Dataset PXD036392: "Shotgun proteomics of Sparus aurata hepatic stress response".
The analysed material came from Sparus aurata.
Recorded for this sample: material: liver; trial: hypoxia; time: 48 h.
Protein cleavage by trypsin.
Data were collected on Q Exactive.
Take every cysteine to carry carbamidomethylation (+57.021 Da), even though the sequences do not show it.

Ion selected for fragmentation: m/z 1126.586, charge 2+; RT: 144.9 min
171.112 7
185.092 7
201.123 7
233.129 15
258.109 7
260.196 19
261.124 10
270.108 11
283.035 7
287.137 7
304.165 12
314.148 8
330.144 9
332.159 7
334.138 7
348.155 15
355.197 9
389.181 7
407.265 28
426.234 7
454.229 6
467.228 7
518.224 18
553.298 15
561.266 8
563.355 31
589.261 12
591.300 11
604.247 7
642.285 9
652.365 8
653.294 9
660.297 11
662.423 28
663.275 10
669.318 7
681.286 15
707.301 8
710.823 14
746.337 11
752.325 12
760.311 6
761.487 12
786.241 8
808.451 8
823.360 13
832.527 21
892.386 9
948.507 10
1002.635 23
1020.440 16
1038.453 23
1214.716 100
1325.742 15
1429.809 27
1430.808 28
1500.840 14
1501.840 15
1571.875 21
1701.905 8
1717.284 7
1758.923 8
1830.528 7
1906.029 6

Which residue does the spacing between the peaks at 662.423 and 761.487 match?
The spacing of 99.064 matches valine (V), whose residue mass is 99.068.

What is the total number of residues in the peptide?
It contains 22 residues.

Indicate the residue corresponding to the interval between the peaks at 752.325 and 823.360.
Between the peaks lies a gap of 71.035, matching alanine (A), for which the residue mass is 71.037.

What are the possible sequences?
- YPSFGEAASQPDGLAVVGVFLK: very high

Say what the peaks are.
m/z 171.112: int. GL
m/z 185.092: int. PS
m/z 233.129: a2
m/z 258.109: int. GEA
m/z 260.196: y2
m/z 261.124: b2
m/z 270.108: int. PDG
m/z 287.137: int. ASQ
m/z 304.165: int. GVF
m/z 314.148: int. PSF-H2O
m/z 330.144: b3-H2O
m/z 332.159: int. PSF
m/z 334.138: int. FGE
m/z 348.155: b3
m/z 389.181: int. PSFG
m/z 407.265: y3
m/z 454.229: int. PDGLA
m/z 518.224: int. PSFGE
m/z 553.298: int. PDGLAV
m/z 563.355: y5
m/z 589.261: int. PSFGEA
m/z 653.294: a6
m/z 662.423: y6
m/z 663.275: b6-H2O
m/z 681.286: b6
m/z 752.325: b7
m/z 761.487: y7
m/z 823.360: b8
m/z 832.527: y8
m/z 892.386: b9-H2O
m/z 1002.635: y10
m/z 1020.440: b10-H2O
m/z 1038.453: b10
m/z 1214.716: y12
m/z 1325.742: y13-NH3
m/z 1429.809: y14
m/z 1430.808: y14 13C
m/z 1500.840: y15
m/z 1501.840: y15 13C
m/z 1571.875: y16

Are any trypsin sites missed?
None present.

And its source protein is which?
Carbonic anhydrase (cahz, A0A671VMP8), residues 127 to 148.

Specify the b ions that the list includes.
b2, b3, b6, b7, b8 and b10.

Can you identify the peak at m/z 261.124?
The peak at m/z 261.124 belongs to b2, i.e. the first 2 residues (YP), charge 1+.